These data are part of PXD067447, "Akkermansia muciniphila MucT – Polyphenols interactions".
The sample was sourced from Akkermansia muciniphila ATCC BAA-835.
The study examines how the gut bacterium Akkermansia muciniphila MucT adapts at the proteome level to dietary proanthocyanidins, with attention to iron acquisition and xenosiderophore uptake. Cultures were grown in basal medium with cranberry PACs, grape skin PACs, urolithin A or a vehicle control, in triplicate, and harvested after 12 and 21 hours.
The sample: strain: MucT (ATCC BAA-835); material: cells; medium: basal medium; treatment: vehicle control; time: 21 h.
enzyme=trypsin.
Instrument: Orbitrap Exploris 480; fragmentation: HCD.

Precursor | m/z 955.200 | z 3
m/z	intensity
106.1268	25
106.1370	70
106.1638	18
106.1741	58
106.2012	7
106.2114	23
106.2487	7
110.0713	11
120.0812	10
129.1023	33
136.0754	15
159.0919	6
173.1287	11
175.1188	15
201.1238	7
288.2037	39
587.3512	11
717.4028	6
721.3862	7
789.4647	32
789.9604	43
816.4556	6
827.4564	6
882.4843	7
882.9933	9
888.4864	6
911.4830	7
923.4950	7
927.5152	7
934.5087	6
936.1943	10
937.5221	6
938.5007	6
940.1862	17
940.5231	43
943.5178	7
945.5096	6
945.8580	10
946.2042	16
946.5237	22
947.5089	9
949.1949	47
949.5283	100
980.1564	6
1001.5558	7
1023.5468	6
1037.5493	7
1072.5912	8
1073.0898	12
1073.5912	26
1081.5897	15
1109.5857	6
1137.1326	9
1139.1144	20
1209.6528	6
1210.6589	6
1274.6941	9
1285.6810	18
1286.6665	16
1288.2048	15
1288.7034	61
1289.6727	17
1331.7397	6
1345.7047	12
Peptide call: TVQSALTIREADRIVHALTAELGELR selected as M+1 [tentative, 40%]
Ion assignments: 110.0713 H immonium; 173.1287 a2; 175.1188 y1; 201.1238 b2; 288.2037 y2; 587.3512 y5; 721.3862 b13 2+; 789.4647 y14 2+; 789.9604 y14 2+ iso1; 827.4564 b15 2+; 882.4843 y16 2+; 882.9933 y16 2+ iso1; 888.4864 y8; 938.5007 y17-NH3 2+; 949.1949 precursor-NH3 3+; 949.5283 precursor-NH3 3+ iso1; 1001.5558 y9; 1072.5912 y10; 1073.0898 y19-NH3 2+; 1073.5912 y19-NH3 2+ iso1; 1081.5897 y19 2+; 1209.6528 y11; 1210.6589 y11 iso1; 1285.6810 b12; 1288.2048 b24 2+; 1288.7034 b24 2+ iso1; 1331.7397 y24 2+